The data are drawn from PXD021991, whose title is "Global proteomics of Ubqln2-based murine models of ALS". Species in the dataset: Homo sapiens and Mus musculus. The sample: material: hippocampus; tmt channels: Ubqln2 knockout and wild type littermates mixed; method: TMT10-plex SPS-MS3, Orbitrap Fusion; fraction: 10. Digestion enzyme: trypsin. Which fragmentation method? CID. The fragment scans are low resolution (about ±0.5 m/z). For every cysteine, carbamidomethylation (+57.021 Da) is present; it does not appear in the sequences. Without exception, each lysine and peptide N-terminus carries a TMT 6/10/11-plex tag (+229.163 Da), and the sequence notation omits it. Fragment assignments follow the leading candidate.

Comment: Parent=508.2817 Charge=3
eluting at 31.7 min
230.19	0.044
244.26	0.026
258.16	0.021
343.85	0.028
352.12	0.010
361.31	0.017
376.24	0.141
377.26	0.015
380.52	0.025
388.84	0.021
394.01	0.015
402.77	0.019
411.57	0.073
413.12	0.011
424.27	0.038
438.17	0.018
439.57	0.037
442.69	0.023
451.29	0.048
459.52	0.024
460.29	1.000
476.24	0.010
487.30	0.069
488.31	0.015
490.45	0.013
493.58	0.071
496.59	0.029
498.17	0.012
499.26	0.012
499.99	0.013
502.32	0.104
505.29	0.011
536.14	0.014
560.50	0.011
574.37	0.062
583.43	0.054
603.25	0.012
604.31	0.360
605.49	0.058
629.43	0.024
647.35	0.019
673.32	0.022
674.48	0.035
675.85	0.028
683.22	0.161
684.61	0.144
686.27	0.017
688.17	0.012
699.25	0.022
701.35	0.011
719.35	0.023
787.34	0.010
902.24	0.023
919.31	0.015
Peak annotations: 376.24 = y1 +K; 604.31 = y3 +VE; 719.35 = y4 +D; 439.57 = y6 2+ +GT; 258.16 = b2 2+ +RE; 460.29 = b6 2+; 574.37 = b8 2+ +VE; 502.32 = precursor-H2O 3+; 377.26 = y1 isotope; 605.49 = y3 isotope
Sequences that fit:
1) REMGTDVEK (0.99)
Mass error: +0.4 ppm
Intensity explained: 58%
Source protein: A-kinase anchor protein 12 (Akap12, Q9WTQ5)
Taxon: Mus musculus
Precursor neutral mass: 1521.823 Da